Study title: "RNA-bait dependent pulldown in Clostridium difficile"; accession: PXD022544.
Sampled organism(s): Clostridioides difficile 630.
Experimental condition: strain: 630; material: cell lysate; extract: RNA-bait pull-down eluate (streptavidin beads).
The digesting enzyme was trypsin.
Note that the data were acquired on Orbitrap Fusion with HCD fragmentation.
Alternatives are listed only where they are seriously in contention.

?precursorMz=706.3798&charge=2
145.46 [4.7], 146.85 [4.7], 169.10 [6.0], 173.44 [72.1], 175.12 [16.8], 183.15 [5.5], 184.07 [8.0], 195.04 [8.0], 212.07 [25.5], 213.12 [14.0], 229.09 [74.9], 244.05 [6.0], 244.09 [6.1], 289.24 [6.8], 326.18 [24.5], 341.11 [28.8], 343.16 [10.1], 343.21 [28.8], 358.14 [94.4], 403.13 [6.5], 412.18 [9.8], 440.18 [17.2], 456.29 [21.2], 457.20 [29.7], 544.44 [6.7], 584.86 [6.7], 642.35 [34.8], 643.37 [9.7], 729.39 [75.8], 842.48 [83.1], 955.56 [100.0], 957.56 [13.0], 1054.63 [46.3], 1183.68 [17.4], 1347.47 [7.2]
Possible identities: {"NNEVILSGEIPAR": "99%"}
Mods: none
Formula: C60H102N18O21
Monoisotopic mass: 1410.7467 Da
Explained intensity: 80%
Organism: Clostridioides difficile
Identified fragments: {"175.12": "y1", "343.21": "y3", "456.29": "y4", "642.35": "y6", "729.39": "y7", "842.48": "y8", "955.56": "y9", "1054.63": "y10", "1183.68": "y11", "229.09": "b2", "358.14": "b3", "457.20": "b4", "326.18": "y3-NH3", "212.07": "b2-NH3", "341.11": "b3-NH3", "440.18": "b4-NH3", "169.10": "internal PA", "244.09": "internal NE", "343.16": "internal NEV"}